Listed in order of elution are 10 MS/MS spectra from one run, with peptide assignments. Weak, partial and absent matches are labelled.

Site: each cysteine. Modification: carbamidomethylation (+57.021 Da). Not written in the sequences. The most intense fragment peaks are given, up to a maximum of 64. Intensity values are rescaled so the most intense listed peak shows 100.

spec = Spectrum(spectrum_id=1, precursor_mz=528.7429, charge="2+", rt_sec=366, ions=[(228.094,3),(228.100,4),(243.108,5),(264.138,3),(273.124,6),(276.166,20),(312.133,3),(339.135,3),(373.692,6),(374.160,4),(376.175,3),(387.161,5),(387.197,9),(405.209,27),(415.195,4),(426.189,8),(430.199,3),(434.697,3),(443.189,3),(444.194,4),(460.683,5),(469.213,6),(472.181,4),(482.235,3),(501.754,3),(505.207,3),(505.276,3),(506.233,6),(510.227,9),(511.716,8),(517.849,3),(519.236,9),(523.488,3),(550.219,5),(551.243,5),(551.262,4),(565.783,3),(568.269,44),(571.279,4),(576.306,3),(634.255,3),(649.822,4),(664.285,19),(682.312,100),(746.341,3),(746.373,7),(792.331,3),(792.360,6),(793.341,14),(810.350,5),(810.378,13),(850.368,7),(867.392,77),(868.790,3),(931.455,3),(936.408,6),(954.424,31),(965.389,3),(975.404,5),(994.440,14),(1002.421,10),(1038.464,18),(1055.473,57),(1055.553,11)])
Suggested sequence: unidentified

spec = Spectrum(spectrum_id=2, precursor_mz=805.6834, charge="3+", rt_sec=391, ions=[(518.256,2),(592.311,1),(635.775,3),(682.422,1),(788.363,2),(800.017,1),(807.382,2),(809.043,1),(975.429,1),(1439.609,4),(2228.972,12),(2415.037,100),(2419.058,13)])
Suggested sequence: unknown

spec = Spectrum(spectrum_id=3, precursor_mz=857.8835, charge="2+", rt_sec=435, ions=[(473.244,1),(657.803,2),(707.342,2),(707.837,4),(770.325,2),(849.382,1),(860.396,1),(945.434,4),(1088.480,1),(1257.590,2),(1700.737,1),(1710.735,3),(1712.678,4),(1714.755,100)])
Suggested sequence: no peptide assigned

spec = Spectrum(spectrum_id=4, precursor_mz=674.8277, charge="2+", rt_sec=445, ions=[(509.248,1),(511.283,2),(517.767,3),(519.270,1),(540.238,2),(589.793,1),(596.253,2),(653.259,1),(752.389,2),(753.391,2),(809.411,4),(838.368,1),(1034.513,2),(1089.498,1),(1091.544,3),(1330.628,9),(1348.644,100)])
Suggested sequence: not identified

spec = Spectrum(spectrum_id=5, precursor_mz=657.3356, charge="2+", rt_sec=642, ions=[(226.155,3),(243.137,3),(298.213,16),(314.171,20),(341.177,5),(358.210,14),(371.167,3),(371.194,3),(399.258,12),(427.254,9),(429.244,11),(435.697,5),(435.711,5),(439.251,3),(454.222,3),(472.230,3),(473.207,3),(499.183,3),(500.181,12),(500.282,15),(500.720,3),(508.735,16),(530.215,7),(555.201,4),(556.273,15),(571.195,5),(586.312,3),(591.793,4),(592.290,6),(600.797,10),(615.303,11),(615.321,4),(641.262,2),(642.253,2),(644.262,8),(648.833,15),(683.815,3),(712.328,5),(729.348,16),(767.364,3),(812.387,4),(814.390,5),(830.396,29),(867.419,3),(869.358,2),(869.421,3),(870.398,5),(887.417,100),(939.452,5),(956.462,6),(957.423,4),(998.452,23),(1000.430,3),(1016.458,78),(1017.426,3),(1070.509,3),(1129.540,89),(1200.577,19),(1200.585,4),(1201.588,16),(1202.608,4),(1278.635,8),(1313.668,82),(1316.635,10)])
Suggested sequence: unknown

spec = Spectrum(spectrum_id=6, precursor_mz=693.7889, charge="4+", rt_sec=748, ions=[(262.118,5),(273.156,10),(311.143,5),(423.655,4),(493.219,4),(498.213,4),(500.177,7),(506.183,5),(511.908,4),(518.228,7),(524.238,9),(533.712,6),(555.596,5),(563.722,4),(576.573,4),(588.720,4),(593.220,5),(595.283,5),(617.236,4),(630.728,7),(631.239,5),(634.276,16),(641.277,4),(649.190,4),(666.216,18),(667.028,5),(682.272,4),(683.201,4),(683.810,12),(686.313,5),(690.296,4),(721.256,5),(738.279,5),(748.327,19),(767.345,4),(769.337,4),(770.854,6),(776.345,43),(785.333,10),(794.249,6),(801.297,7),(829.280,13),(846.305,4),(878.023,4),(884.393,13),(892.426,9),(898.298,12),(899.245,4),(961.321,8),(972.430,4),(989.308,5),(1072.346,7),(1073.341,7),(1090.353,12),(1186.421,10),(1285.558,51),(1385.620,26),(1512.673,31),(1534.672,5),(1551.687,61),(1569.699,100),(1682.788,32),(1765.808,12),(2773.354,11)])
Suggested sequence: none found

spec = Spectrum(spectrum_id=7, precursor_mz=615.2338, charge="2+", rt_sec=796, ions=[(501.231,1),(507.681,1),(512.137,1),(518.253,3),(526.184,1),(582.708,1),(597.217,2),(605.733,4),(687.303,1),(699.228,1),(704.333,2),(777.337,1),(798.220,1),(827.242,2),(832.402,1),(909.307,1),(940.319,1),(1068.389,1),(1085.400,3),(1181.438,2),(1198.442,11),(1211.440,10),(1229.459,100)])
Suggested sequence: no peptide assigned

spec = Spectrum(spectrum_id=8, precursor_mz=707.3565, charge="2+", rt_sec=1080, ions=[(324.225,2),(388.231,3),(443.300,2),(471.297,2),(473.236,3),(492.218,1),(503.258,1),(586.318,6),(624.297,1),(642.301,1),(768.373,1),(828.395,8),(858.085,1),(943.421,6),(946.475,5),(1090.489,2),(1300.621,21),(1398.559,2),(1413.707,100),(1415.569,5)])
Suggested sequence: unidentified

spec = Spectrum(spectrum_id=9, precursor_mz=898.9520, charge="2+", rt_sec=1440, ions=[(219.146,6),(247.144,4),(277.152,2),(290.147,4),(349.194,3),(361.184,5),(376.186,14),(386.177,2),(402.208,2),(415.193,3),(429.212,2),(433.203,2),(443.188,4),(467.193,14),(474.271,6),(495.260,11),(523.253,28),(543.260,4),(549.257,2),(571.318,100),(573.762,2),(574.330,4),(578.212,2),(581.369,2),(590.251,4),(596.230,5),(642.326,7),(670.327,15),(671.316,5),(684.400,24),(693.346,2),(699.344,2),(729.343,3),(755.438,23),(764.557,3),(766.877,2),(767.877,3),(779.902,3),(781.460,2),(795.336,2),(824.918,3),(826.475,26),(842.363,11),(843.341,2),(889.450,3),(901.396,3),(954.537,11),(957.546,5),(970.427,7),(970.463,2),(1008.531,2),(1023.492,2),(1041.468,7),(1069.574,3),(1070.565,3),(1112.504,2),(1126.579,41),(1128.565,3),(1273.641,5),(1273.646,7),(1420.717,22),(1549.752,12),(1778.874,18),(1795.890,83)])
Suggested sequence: unidentified
Some peaks fit a peptide that may have been co-isolated: FVEFFGDGAAALPLADR (2+, m/z 898.45): b2 247.144, y2 290.147, y3 361.184, b3 376.186, y4 474.271, b4 523.253, y5 571.318, b5 670.327, y6 684.400, y7 755.438, y8 826.475, y10 954.537, b9 970.427, b10 1041.468, b11 1112.504, y12 1126.579, y13 1273.646, y14 1420.717

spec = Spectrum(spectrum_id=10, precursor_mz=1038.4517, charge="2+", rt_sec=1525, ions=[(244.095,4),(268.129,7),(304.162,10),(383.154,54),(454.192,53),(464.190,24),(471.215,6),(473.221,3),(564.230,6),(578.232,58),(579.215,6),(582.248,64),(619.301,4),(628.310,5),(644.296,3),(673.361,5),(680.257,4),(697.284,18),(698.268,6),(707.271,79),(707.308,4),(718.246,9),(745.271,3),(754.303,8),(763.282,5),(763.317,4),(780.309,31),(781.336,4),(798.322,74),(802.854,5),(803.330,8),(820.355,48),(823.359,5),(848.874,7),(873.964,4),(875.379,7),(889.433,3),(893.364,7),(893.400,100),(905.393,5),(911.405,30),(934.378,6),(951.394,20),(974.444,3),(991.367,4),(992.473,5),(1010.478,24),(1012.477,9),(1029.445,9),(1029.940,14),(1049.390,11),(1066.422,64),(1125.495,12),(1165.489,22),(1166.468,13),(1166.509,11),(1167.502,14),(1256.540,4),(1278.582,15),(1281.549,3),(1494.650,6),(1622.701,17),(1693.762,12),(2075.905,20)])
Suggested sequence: no reliable match

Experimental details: The sample material stems from Akkermansia muciniphila ATCC BAA-835. Sample details: strain: ATCC BAA-835; treatment: monoculture; medium: BHI base medium; material: cell pellet; time: 24 h. The peptides come from proteins digested with trypsin. MS instrument: timsTOF Pro.